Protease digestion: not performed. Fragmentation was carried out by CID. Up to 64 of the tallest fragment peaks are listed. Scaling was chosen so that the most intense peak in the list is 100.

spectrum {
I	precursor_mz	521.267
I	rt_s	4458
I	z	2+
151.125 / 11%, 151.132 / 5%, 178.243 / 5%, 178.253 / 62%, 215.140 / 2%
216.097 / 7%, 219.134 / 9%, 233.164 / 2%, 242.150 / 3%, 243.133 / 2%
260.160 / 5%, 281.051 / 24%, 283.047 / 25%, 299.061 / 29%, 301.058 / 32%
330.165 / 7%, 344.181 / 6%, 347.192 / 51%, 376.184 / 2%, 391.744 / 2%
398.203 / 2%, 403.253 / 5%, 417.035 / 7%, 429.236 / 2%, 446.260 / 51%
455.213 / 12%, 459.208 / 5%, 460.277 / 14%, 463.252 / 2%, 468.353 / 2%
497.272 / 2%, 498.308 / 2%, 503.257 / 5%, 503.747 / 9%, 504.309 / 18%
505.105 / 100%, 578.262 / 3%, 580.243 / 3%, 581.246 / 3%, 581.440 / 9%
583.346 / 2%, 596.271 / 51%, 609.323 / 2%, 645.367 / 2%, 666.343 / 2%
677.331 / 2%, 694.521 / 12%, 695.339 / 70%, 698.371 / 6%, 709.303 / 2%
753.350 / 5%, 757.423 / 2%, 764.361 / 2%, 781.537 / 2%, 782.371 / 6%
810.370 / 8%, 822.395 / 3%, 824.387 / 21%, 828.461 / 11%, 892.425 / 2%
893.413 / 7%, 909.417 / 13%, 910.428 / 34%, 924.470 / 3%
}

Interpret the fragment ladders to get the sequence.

The neutral mass of the precursor (m/z 521.267, 2+) is 1040.519 Da.

For the y series, read from the C-terminus and start from water plus a proton (19.018):
y2 260.160: +241.142 = a gap, perhaps L/I + Q
y3 347.192: +87.032 = S
y4 446.260: +99.068 = V
y5 609.323: +163.063 = Y
y6 666.343: +57.020 = G
From the final y ion to the full peptide (MH+): 375.18 = an unassigned stretch

b series (read from the N-terminus; start 1.007, a proton):
b? 376.184: +375.177 = an unassigned stretch
b? 596.271: +220.087 = a gap, perhaps G + Y
b? 695.339: +99.068 = V
b? 782.371: +87.032 = S
b? 910.428: +128.057 = Q
Step from the final b ion to the whole peptide (MH+ - H2O): 113.09 = L/I

What the steps support is <gap 375.177>GYVSQL; they leave the rest open. Any L could be I.

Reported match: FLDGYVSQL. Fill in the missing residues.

- FLD: calculated 375.179, observed 375.177
Total: 1040.518 Da calculated, 1040.519 Da from the precursor.

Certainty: 0.99
Peaks accounted for: 260.160 is y2, 347.192 is y3, 446.260 is y4, 609.323 is y5, 666.343 is y6, 376.184 is b3, 596.271 is b5, 695.339 is b6, 782.371 is b7, 910.428 is b8, 242.150 is y2-H2O, 243.133 is y2-NH3, 330.165 is y3-NH3, 429.236 is y4-NH3, 578.262 is b5-H2O, 677.331 is b6-H2O, 764.361 is b7-H2O, 892.425 is b8-H2O, 233.164 is a2